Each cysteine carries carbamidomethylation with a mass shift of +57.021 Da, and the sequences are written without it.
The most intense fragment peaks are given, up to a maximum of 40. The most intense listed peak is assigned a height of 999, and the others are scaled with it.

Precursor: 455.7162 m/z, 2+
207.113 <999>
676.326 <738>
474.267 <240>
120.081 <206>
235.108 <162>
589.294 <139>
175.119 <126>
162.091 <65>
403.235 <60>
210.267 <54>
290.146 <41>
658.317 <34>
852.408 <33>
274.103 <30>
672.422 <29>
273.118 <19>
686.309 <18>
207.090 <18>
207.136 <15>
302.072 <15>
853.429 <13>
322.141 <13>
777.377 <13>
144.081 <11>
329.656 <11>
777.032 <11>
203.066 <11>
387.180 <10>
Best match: SFSDAIDR (almost certain, 99%)
Chemical formula: C38H59N11O15 | Monoisotopic mass: 909.4192 Da | Bonds covered: 5 of 7 | Stretches of unproven order: S1-F2, A5-I6
Explained peaks:
m/z 175.119: y1
m/z 290.146: y2
m/z 474.267: y4
m/z 589.294: y5
m/z 676.326: y6
m/z 235.108: b2
m/z 322.141: b3
m/z 273.118: y2-NH3
m/z 658.317: y6-H2O
m/z 207.113: a2
m/z 203.066: int SD
m/z 274.103: int SDA
m/z 120.081: immonium F

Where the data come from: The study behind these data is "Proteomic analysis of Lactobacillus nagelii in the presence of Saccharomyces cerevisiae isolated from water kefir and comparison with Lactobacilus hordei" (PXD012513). Cultures TCA-precipitated, acetone washed, urea lysis with glass-bead disruption, DTT reduction, chloroacetamide alkylation, trypsin digestion, C18 desalting; nanoLC C18 120 min gradient on Q Exactive HF, data-dependent HCD, label-free. Experimental condition: organism: Liquorilactobacillus hordei; strain: TMW 1.1822; material: whole culture cells; treatment: none (single culture); time: 10 hour; medium: water kefir medium. Enzyme used for proteolysis: trypsin. Fragmentation: HCD; instrument: Q Exactive HF.